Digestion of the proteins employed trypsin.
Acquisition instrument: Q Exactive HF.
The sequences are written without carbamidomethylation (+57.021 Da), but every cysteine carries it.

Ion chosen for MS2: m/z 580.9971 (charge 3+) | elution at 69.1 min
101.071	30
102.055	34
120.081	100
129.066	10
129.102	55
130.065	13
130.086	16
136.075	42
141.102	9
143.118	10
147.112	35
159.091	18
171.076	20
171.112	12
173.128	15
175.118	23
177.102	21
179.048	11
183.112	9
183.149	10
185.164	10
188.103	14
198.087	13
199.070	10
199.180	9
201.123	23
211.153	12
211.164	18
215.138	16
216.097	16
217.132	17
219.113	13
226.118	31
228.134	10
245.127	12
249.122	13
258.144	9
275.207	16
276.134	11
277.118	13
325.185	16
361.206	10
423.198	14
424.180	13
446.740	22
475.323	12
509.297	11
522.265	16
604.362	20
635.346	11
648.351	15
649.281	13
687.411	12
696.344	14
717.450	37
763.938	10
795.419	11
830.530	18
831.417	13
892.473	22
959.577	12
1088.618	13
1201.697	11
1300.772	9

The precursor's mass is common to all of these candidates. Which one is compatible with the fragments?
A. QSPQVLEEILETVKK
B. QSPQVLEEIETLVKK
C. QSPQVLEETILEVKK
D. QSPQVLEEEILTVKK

A: QSPQVLEEILETVKK.

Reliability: almost certain
What each peak is:
* 147.11 = y1
* 275.21 = y2
* 475.32 = y4
* 604.36 = y5
* 717.45 = y6
* 830.53 = y7
* 959.58 = y8
* 1088.62 = y9
* 1201.70 = y10
* 1300.77 = y11
* 509.30 = y13+++
* 216.10 = b2
* 129.10 = y1-H2O
* 130.09 = y1-NH3
* 198.09 = b2-H2O
* 199.07 = b2-NH3
* 423.20 = b4-H2O
* 424.18 = b4-NH3
* 522.27 = b5-H2O
* 635.35 = b6-H2O
* 101.07 = a1
* 188.10 = a2
* 325.19 = internal PQV
* 102.06 = immonium E